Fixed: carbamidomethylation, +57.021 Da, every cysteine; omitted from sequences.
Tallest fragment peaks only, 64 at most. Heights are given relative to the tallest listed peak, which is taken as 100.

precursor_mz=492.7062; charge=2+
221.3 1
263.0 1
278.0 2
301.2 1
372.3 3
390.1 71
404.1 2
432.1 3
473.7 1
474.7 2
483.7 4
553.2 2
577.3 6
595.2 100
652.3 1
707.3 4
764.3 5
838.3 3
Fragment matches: 390.1 y5, 553.2 y6, 707.3 y8, 764.3 y9, 278.0 b3, 432.1 b5, 595.2 b6, 652.3 b7, 838.3 b9, 577.3 b6-H2O, 483.7 precursor-H2O++
Putative peptide: GYGPGYGGEGA (0.99)
Modifications: none | Monoisotopic mass: 983.3985 Da | Intensity explained: 94% | Bonds covered: 6 of 10 | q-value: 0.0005 | Neutral mass: 983.398 Da | Peptide ends: one end was not made by the enzyme

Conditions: Sample: Nephila pilipes. Sample conditions: material: dragline silk. Protein digestion was performed with trypsin. MS instrument: LTQ Orbitrap. Fragment masses are of low resolution, good to about 0.5 m/z.